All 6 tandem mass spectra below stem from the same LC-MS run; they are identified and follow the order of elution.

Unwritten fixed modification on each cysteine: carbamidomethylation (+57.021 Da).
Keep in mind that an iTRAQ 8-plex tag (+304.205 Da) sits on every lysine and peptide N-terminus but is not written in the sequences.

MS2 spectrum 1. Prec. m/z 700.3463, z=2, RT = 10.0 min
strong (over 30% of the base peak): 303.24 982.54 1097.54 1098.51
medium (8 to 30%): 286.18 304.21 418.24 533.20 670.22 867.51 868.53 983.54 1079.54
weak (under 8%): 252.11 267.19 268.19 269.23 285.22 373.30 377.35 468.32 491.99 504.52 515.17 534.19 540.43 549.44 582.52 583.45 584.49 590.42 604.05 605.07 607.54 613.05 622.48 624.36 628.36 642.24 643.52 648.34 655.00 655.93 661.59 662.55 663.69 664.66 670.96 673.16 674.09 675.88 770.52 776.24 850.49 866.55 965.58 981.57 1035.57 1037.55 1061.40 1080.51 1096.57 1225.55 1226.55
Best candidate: YRQDDDQR, secure
Modifications: only the fixed ones
Labelled peaks: b6 1097.54, y2 303.24, b6 iso1 1098.51, b5 982.54, b4 867.51, y4 533.20, b5 iso1 983.54, y3 418.24, y2-NH3 286.18, b6-H2O 1079.54, b4 iso1 868.53, y2-H2O 285.22, b2 624.36, y4++ 267.19, b1 468.32, y4-H2O 515.17, b4-NH3 850.49, y4 iso1 534.19, b5-NH3 965.58, b7 1225.55

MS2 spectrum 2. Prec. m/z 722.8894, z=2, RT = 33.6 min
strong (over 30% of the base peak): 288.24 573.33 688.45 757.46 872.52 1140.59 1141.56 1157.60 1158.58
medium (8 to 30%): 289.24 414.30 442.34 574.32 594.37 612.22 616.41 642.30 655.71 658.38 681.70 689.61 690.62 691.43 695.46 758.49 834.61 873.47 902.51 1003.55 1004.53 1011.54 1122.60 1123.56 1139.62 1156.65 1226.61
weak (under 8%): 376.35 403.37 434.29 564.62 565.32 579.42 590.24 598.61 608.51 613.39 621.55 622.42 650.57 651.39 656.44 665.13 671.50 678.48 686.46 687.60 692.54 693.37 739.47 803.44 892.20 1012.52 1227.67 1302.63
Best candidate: HTVDDGLDIR, secure
Modifications: only the fixed ones
Labelled peaks: y2 288.24, b8 1157.60, b5 872.52, b8 iso1 1158.58, y5 573.33, b4 757.46, y6 688.45, y9 1003.55, b1 442.34, b8-H2O 1139.62, y9 iso1 1004.53, y5 iso1 574.32, y6 iso1 689.61, b3 642.30, b5 iso1 873.47, b4 iso1 758.49, a1 414.30, y8 902.51, y7 803.44, y6-NH3 671.50, b4-H2O 739.47, y3 403.37

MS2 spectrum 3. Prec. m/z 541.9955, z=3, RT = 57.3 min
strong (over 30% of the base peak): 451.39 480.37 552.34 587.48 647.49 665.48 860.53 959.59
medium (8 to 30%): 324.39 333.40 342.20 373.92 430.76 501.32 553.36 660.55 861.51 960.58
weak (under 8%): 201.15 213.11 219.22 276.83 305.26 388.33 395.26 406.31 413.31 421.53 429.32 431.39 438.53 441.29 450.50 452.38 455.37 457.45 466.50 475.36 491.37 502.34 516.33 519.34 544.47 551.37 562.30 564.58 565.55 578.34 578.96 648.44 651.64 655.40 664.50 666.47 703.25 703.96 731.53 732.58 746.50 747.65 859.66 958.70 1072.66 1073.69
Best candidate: TLPDEVLTK, secure
Modifications: only the fixed ones
Labelled peaks: y2 552.34, y1 451.39, b6 959.59, b8++ 587.48, b6++ 480.37, b5 860.53, y3-H2O 647.49, y3 665.48, b6 iso1 960.58, y3-H2O++ 324.39, b2-H2O 501.32, b5 iso1 861.51, b5++ 430.76, y4-H2O++ 373.92, y3++ 333.40, y1 iso1 452.38, y2++ 276.83, b7 1072.66, b4 731.53, b8-H2O++ 578.34, y3 iso1 666.47, b1 406.31, b2 519.34, a2 491.37, b7 iso1 1073.69, b4 iso1 732.58, b2-H2O iso1 502.34

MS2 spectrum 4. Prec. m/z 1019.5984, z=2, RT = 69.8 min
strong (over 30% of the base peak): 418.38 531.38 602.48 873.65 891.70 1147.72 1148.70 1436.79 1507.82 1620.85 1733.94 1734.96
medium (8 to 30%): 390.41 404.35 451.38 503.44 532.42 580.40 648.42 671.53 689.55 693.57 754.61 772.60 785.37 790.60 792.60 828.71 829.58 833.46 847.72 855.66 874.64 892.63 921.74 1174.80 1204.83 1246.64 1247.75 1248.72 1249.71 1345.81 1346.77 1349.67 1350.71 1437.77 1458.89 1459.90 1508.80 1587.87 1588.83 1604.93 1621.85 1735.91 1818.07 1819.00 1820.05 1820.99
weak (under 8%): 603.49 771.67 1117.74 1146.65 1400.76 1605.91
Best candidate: LLASTTPEEVLEK, secure
Modifications: only the fixed ones
Labelled peaks: y7 1147.72, b1 418.38, b3 602.48, y7 iso1 1148.70, b2 531.38, y12 1620.85, y11 1507.82, y10 1436.79, b6 891.70, y1 451.38, y10 iso1 1437.77, y8 1248.72, b12 1587.87, y12 iso1 1621.85, b10 1345.81, y9 1349.67, y11 iso1 1508.80, b9 1246.64, b5-H2O 772.60, b12 iso1 1588.83, b4 689.55, y3 693.57, y8 iso1 1249.71, y2 580.40, b5 790.60, b11 1458.89, b2 iso1 532.42, b6 iso1 892.63, b4-H2O 671.53, y4 792.60, b11 iso1 1459.90, b9 iso1 1247.75, a2 503.44, y11++ 754.61, y9 iso1 1350.71, b10 iso1 1346.77, a1 390.41, b8 1117.74, b3 iso1 603.49

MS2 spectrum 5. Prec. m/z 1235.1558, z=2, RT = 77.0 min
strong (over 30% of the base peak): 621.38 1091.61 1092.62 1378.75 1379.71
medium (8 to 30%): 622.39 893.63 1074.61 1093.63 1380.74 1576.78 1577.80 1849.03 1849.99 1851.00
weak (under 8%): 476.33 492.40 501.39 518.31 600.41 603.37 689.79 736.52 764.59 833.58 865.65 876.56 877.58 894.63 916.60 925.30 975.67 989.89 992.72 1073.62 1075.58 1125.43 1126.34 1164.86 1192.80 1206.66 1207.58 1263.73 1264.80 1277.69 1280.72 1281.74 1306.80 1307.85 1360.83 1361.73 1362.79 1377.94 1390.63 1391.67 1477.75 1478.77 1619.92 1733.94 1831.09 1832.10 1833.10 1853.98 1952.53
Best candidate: GRVFEVSLADLQNDEVAFR, secure
Modifications: only the fixed ones
Labelled peaks: b10 1378.75, y9 1091.61, b10 iso1 1379.71, y9 iso1 1092.62, y5 621.38, b14 1849.03, b14 iso1 1849.99, b5 893.63, y14 1576.78, y5 iso1 622.39, y14 iso1 1577.80, y9-NH3 or b17++ 1074.61, b10-NH3 1361.73, b5 iso1 894.63, y13 1477.75, y4 492.40, b9 1263.73, b5-NH3 876.56, a5 865.65, y10 1206.66, b9 iso1 1264.80, y13 iso1 1478.77, b4 764.59, b14-NH3 1832.10, y5-H2O 603.37, b8 1192.80, b10-H2O 1360.83, y11 1277.69, b10-NH3 iso1 1362.79, y10 iso1 1207.58, b2 518.31, b2-NH3 501.39, a8 1164.86, b5-NH3 iso1 877.58, y12 1390.63, y9-H2O 1073.62, b13 1733.94, b6 992.72, b6-NH3 975.67, b12 1619.92, b14-NH3 iso1 1833.10, b3-NH3 600.41, b14-H2O 1831.09, y12 iso1 1391.67

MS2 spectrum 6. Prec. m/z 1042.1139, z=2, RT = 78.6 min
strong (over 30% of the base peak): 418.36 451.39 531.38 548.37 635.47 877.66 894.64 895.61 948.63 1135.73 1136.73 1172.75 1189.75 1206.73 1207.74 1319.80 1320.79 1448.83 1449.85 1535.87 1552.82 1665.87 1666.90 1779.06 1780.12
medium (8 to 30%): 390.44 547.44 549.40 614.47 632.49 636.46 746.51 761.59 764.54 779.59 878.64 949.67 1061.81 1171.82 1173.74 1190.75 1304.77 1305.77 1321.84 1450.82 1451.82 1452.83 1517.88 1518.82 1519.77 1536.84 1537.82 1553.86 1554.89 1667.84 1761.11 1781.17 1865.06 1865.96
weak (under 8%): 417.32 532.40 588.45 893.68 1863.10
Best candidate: ILTFDQLALESPK, secure
Modifications: only the fixed ones
Labelled peaks: b5 894.64, y2 548.37, b10 1448.83, b8 1206.73, b10 iso1 1449.85, y12 1665.87, b7 1135.73, b1 418.36, b8 iso1 1207.74, b9 1319.80, y3 635.47, b5 iso1 895.61, y6 948.63, y12 iso1 1666.90, y8 1189.75, y5 877.66, y1 451.39, b11 1535.87, y11 1552.82, b2 531.38, y8-NH3 1172.75, b9 iso1 1320.79, b7 iso1 1136.73, b11-H2O 1517.88, y4 764.54, y11 iso1 1553.86, b11 iso1 1536.84, b3-H2O 614.47, y10 1451.82, y9 1304.77, y4-H2O 746.51, y8 iso1 1190.75, b4 779.59, y2 iso1 549.40, y9 iso1 1305.77, b3 632.49, y6 iso1 949.67, y10 iso1 1452.83, y8-NH3 iso1 1173.74, b4-H2O 761.59, a1 390.44, y3 iso1 636.46, y8-H2O 1171.82, y7 1061.81, y5 iso1 878.64, b2 iso1 532.40

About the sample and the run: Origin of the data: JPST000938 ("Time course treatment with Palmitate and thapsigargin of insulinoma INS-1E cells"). Origin (species): Rattus rattus. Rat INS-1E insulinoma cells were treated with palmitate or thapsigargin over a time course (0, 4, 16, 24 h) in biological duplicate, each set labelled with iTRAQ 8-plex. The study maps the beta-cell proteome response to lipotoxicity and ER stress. Experimental condition: material: INS-1E insulinoma cells; strain: INS-1E. The protease used was trypsin. Recorded with CID fragmentation (instrument: LTQ Orbitrap Velos). Fragment m/z values are accurate only to about 0.5.